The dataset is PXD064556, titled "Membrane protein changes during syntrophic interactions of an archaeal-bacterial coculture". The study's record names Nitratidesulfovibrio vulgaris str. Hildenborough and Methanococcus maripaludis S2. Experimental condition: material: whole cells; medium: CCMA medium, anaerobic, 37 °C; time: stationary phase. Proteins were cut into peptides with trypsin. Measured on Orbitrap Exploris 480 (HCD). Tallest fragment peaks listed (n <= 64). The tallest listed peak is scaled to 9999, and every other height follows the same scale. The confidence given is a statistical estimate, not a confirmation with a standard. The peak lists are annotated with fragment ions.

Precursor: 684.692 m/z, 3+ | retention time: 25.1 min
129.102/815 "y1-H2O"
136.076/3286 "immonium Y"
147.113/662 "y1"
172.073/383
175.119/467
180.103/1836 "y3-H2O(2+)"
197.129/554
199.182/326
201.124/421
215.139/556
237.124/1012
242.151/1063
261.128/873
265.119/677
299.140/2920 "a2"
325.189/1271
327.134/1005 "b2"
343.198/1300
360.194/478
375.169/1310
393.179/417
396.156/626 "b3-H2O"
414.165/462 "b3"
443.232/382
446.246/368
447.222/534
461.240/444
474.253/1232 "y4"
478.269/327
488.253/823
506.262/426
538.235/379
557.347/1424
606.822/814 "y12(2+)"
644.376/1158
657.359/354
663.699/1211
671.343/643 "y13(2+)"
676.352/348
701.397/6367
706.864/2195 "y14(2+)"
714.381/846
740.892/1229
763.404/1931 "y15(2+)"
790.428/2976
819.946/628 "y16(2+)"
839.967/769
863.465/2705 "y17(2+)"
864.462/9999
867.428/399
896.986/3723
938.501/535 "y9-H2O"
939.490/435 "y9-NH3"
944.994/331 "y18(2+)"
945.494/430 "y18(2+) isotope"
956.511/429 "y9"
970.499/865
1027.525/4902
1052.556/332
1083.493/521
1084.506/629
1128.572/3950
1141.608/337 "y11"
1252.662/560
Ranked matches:
#1 YYSLLAEAGQRPSAAPTEK [99%]
PTMs: none | Intensity explained: 30% | Cleavages seen: 11 of 18 | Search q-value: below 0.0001 | Precursor neutral mass: 2051.054 Da | Order taken from the database: G9-Q10, R11-A15, P16-E18
Probable second peptide in the scan: GAITYYGSPTALR, 2+, precursor 685.37. Ions: y1 175.12, b3 242.15, b4 343.20, b5 506.26, y6 644.38, y7 701.40, y8 864.46, y9 1027.53, y10 1128.57